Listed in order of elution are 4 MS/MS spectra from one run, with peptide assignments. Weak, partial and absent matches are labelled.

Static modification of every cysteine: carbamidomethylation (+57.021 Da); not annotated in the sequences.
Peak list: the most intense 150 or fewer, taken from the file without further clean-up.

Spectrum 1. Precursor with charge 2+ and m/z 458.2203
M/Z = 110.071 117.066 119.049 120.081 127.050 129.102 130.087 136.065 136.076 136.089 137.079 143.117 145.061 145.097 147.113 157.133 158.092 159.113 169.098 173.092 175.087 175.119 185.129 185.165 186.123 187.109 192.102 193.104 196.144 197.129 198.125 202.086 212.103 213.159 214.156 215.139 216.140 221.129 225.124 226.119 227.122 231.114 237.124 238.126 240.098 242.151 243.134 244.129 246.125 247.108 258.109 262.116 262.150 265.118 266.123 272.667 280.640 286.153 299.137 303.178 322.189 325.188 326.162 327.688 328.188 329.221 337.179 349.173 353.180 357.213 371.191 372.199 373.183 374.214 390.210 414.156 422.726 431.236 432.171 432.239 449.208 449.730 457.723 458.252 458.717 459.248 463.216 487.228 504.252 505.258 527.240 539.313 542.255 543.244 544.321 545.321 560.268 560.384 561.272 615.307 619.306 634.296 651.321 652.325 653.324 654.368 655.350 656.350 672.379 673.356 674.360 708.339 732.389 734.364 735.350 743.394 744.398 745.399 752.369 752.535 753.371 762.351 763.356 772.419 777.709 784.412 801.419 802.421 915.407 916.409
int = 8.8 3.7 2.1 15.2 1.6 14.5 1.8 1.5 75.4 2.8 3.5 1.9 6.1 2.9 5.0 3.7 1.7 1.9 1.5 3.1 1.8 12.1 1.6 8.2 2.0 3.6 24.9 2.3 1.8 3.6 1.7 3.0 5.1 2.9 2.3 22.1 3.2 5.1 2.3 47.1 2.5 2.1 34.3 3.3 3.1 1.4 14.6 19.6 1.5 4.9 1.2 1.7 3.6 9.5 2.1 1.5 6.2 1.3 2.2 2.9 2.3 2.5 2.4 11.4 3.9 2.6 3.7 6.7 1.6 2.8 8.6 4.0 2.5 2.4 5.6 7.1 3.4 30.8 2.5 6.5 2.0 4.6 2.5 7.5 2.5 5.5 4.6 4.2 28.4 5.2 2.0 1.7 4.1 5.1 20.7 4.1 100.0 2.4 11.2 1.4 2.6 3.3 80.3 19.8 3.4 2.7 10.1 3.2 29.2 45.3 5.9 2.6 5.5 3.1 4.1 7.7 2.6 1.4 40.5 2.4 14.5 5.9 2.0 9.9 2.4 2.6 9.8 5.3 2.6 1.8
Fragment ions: y1 +R (175.119); y2 +S (262.150); y3 +Q (390.210); y4 +N (504.252); y5 +F (651.321); y5^2 (326.162); y6 +T (752.369); b2 +YT (265.118); y1-NH3 (158.092); y3-H2O (372.199); y3-NH3 (373.183); y4-NH3 (487.228); y5-NH3 (634.296); y6-H2O (734.364); b2-H2O (247.108); a2 (237.124); immonium F (120.081); immonium Y (136.076); immonium Y iso1 (137.079); a2 iso1 (238.126); b2 iso1 (266.123); y4 iso1 (505.258); y5 iso1 (652.325); y5 iso2 (653.324); y6 iso1 (753.371)
Putative peptide: YTFNQSR
Confidence: 0.99
Other candidates: -

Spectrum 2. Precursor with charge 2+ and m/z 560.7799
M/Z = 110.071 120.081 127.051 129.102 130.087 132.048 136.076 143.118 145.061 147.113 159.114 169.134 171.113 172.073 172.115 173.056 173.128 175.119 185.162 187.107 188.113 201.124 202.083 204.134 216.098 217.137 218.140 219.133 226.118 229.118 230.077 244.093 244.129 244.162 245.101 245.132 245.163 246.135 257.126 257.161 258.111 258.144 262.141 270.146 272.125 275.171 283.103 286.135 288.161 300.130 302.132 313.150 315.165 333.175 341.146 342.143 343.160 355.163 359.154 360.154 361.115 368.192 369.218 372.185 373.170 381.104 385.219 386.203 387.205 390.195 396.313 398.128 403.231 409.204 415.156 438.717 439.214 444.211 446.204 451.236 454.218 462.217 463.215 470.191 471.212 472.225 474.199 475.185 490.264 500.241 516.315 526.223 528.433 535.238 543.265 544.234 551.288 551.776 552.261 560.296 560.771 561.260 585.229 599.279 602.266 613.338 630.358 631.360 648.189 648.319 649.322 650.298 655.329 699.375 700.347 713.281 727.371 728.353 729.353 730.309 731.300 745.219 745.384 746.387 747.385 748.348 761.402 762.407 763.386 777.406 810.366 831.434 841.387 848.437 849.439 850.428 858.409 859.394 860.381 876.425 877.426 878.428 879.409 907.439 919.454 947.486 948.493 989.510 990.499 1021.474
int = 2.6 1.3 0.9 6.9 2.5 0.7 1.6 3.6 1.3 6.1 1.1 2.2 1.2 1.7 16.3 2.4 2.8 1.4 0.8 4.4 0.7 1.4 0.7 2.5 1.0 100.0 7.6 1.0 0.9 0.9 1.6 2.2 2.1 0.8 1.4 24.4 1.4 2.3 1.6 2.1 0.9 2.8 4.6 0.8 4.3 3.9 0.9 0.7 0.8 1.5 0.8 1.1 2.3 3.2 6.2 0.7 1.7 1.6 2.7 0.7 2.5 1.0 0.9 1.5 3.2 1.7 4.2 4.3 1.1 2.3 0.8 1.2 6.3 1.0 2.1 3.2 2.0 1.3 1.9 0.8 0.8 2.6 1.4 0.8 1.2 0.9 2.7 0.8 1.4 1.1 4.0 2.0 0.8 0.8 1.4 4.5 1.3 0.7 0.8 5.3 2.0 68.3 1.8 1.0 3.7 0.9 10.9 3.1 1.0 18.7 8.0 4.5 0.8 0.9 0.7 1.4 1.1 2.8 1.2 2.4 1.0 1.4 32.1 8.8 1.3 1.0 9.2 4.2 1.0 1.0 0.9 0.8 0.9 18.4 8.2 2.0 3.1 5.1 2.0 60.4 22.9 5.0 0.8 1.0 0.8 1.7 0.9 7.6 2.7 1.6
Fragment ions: y1 +K (147.113); y2 +Q (275.171); y3 +Q (403.231); y4 +I (516.315); y5 +N (630.358); y6 +N[+0.9840] (745.384); y7 +M (876.425); y7^2 (438.717); y8 +I (989.510); b2 +MI (245.132); y1-H2O (129.102); y1-NH3 (130.087); y2-H2O (257.161); y2-NH3 (258.144); y3-H2O (385.219); y3-NH3 (386.203); y6-NH3 (728.353); y7-NH3 (859.394); a2 (217.137); parent-H2O^2 (551.776); parent-NH3^2 (552.261); int N[+0.9840]N-CO (202.083); int N[+0.9840]N (230.077); int QQ (257.126); int N[+0.9840]NI (343.160); int MN[+0.9840]N (361.115); int IMN[+0.9840]N (474.199); a2 iso1 (218.140); b2 iso1 (246.135); y3-NH3 iso1 (387.205); y5 iso1 (631.360); y6-NH3 iso1 (729.353); y6 iso1 (746.387); y6 iso2 (747.385); y7 iso1 (877.426); y7 iso2 (878.428)
Putative peptide: MIMN[+0.9840]NIQQK
Confidence: 0.95
Other candidates: -

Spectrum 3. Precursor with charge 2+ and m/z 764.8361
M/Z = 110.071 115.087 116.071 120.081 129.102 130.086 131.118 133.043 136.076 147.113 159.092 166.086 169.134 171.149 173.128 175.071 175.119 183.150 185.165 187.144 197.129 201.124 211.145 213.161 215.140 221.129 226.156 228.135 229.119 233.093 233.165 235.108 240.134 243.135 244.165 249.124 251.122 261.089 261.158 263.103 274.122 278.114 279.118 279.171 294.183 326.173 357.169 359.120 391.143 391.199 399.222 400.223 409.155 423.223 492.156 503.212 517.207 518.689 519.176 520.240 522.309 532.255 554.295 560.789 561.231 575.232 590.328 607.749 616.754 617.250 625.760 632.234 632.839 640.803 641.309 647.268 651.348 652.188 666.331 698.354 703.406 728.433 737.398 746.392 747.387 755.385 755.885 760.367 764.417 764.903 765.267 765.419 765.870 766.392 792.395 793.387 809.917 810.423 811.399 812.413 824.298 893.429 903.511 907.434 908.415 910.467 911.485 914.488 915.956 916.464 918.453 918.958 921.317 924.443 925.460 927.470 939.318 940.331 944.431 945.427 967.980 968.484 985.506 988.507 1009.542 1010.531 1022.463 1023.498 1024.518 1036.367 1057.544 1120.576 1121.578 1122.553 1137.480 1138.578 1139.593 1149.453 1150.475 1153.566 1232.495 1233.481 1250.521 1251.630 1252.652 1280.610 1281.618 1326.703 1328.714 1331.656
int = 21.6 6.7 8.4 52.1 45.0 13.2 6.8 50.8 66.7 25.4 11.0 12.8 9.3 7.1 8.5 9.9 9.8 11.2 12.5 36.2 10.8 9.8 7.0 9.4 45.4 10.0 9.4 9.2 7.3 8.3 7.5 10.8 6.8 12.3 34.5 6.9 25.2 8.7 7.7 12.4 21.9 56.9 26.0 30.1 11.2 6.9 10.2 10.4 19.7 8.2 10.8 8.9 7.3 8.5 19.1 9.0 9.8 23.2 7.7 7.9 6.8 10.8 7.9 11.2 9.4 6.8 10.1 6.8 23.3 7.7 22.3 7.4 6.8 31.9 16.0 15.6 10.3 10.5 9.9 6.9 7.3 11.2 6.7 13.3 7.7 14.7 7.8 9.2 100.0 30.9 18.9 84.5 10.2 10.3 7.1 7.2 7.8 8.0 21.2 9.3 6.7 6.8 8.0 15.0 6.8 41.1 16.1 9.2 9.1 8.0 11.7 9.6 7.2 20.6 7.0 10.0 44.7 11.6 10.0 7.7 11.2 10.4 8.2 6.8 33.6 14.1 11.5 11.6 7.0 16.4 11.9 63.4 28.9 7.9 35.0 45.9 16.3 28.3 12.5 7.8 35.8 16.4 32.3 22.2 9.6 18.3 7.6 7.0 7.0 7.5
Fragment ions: y1 +F (166.086); y2 +L (279.171); b2 +SS (175.071); b7 (824.298); b8 +D (939.318); b9 +P (1036.367); b9^2 (518.689); b10 +I (1149.453); b10^2 (575.232); b11^2 +T (625.760); y2-H2O (261.158); b8-H2O (921.317); b11-H2O (1232.495); b11-NH3 (1233.481); b11-H2O^2 (616.754); immonium F (120.081); immonium C(cam) (133.043); b11-H2O^2 iso1 (617.250)
Putative peptide: SSDCMKDDPITLF
Confidence: 0.99
Other candidates: -

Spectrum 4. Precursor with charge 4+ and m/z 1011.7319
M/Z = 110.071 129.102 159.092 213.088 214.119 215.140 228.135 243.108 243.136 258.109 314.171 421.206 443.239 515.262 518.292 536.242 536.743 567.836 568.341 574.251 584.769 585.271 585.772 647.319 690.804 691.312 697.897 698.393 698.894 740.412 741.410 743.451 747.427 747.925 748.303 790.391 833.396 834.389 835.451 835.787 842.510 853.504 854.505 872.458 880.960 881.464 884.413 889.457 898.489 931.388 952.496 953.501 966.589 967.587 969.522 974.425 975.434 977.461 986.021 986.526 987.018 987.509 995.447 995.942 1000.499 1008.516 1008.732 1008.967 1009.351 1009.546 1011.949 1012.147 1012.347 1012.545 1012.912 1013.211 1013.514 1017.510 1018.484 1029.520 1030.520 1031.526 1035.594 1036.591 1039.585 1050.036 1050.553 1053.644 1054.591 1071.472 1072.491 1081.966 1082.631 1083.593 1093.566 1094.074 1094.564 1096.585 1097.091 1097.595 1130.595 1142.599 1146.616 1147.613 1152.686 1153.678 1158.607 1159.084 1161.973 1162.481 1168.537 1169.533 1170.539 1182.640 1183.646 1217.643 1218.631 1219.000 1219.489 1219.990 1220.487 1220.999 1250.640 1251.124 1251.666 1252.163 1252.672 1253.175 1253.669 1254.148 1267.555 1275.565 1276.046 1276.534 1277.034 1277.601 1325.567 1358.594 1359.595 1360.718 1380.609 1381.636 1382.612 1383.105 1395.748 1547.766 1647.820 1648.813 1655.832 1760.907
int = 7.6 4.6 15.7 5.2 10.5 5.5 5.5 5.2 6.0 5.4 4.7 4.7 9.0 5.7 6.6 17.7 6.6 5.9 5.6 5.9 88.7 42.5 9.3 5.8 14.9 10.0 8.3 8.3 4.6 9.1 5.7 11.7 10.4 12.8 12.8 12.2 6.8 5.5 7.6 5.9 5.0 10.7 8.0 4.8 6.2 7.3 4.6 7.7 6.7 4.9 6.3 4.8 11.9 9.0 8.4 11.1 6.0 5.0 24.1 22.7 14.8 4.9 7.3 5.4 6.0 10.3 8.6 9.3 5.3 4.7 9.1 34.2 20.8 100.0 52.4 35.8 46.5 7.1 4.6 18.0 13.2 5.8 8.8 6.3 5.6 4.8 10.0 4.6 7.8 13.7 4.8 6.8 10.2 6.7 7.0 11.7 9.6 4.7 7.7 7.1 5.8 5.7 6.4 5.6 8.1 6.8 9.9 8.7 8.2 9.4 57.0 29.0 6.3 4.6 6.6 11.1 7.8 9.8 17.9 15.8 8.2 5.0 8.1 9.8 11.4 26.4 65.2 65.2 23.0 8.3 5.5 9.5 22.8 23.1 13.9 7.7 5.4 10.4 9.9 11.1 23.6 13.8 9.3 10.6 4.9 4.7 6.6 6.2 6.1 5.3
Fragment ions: y6 (790.391); y7 +V (889.457); y8 +Q (1017.510); y9 +L (1130.595); y10 +S (1217.643); y14 (1647.820); y15 +L (1760.907); y15^2 (880.960); y17^2 +PI (986.021); y19^2 +GA (1050.036); y20^2 +S (1093.566); y23^2 +GQE (1250.640); y34^3 (1277.601); b2 +VN (214.119); b12 (1358.594); y1-H2O (129.102); y8-NH3 (1000.499); immonium H (110.071); immonium W (159.092); y15^2 iso1 (881.464); y17^2 iso1 (986.526); y20^2 iso1 (1094.074); b12 iso1 (1359.595); y14 iso1 (1648.813)
Putative peptide: VNPSQTHN[+0.9840]NMYAWGQESGAPILTDDVSLQVFMDHLK
Confidence: 0.40
Other candidates: VNPSQTHNN[+0.9840]MYAWGQESGAPILTDDVSLQVFMDHLK - 0.40; VN[+0.9840]PSQTHNNMYAWGQESGAPILTDDVSLQVFMDHLK - 0.05

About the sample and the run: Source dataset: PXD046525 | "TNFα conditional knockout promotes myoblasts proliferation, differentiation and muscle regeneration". Source species: Mus musculus. The study asks how loss of TNFα in muscle affects myoblast differentiation and which proteins in the TNFα pathway change. Primary myoblasts from floxed control and TNFα conditional knockout mice were differentiated for 2 days, and their nuclear and cytoplasmic proteins were profiled separately. Sample conditions: material: primary myoblasts; genotype: floxed control (Tnf flox); time: 2 days differentiation; extract: cytoplasmic protein fraction. The peptides come from proteins digested with trypsin. Fragmentation: HCD; instrument: Orbitrap Exploris 480.